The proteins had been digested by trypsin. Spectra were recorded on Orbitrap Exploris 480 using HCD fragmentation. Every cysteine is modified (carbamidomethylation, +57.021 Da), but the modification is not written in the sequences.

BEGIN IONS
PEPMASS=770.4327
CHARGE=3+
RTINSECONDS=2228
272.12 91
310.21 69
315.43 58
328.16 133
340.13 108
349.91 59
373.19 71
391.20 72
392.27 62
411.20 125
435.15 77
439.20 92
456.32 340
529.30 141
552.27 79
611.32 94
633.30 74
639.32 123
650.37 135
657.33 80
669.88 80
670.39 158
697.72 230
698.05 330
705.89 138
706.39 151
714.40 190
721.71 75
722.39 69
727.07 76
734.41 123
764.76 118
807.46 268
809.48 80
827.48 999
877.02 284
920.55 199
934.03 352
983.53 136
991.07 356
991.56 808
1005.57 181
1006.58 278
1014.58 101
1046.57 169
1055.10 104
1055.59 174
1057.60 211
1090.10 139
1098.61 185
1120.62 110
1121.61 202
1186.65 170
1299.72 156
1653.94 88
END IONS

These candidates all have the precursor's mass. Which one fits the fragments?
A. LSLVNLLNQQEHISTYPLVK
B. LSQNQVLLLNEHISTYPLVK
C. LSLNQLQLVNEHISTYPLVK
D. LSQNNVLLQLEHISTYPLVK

Pick D, LSQNNVLLQLEHISTYPLVK.

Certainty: near certain
Ion assignments: {"310.21": "int PLV", "328.16": "int NNV", "456.32": "y_4", "529.30": "y_9^2", "639.32": "b_6-NH3", "650.37": "y_11^2", "705.89": "y_12-NH3^2", "706.39": "y_12-NH3^2 13C", "714.40": "y_12^2", "764.76": "p-NH3^3", "807.46": "y_7", "827.48": "y_14^2", "877.02": "y_15^2", "920.55": "y_8", "934.03": "y_16^2", "991.07": "y_17^2", "1046.57": "y_18-NH3^2", "1055.10": "y_18^2", "1055.59": "y_18^2 13C", "1057.60": "y_9", "1090.10": "y_19-NH3^2", "1098.61": "y_19^2", "1186.65": "y_10", "1299.72": "y_11", "1653.94": "y_14"}